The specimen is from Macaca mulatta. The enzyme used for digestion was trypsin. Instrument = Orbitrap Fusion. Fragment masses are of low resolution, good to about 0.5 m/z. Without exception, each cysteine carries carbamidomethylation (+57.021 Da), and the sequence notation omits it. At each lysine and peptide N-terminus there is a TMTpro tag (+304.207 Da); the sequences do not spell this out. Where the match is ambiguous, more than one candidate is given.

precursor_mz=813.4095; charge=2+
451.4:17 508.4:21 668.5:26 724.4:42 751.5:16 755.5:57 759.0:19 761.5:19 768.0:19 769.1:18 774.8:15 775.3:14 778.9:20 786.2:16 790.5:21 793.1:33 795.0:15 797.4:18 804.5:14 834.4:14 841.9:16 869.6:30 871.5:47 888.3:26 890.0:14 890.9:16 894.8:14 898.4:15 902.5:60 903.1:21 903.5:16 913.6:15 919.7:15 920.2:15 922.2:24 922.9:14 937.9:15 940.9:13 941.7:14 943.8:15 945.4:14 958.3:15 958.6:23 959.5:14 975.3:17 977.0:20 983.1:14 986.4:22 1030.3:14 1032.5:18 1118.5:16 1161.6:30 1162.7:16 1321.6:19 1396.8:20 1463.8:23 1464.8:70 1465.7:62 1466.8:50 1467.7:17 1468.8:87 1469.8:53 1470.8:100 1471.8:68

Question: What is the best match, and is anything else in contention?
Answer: CCVFSCGK, probability 99%

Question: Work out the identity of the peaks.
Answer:
y_5+	902.5
y_4+	755.5
b_4+	871.5
b_3+	724.4
y_7+	1161.6
y_3+	668.5
b_5+	958.6
y_2+	508.4
y_1+	451.4
b_6+	1118.5
y_7+ isotope	1162.7
prec-H2O++	804.5
b_5+ isotope	959.5

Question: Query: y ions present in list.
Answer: y1, y2, y3, y4, y5 and y7.